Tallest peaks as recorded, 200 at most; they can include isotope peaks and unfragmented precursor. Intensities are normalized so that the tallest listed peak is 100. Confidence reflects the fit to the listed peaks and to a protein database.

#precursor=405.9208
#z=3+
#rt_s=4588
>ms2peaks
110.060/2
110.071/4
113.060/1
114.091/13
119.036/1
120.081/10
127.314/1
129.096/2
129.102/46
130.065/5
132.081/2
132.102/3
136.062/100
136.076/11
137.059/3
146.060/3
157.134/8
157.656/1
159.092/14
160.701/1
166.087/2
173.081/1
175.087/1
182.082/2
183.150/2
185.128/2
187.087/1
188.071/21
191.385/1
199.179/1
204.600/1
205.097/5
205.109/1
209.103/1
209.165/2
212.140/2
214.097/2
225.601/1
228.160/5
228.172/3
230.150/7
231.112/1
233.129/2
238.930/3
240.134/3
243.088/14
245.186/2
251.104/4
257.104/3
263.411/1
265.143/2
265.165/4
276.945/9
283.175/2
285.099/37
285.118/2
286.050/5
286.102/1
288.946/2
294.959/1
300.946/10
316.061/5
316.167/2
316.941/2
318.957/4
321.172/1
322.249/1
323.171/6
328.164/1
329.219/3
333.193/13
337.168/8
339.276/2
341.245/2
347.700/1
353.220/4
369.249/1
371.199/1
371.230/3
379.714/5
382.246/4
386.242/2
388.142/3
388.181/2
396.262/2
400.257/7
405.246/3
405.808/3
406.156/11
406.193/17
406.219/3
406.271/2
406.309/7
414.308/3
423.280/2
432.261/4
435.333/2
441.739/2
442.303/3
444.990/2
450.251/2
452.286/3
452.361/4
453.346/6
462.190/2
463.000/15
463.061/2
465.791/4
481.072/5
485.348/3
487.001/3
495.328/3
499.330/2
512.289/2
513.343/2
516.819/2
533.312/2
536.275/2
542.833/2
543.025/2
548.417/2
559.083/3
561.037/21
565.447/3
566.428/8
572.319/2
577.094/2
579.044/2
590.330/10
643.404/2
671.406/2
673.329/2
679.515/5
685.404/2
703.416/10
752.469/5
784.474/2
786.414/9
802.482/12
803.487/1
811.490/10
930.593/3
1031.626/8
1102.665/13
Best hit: IATKVLGTVKW, 50%; LATKVLGTVKW, 50%
Observed mass: 1214.741 Da
Ion assignments (top candidate): 159.09: imm. W, 1102.67: y10, 333.19: y2, 802.48: y7, 703.42: y6, 590.33: y5, 157.13: a2, 1031.63: y9, 205.10: y1, 432.26: y3, 465.79: y8^2+, 495.33: b5-H2O, 485.35: a5, 685.40: y6-H2O, 542.83: y10-H2O^2+, 572.32: y5-H2O, 513.34: b5, 316.17: y2-NH3, 784.47: y7-H2O, 533.31: y4, 185.13: b2, 396.26: b4-H2O, 187.09: y1-H2O, 803.49: y7 isotope

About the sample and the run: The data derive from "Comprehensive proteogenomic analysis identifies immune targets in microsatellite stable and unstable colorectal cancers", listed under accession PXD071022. Sample species: Homo sapiens. Sample details: material: primary tumor tissue (colon); clinical group: colorectal adenocarcinoma; extract: HLA class I peptides (W6/32 immunoprecipitation). The samples were not digested with a protease. The instrument used was Orbitrap Ascend.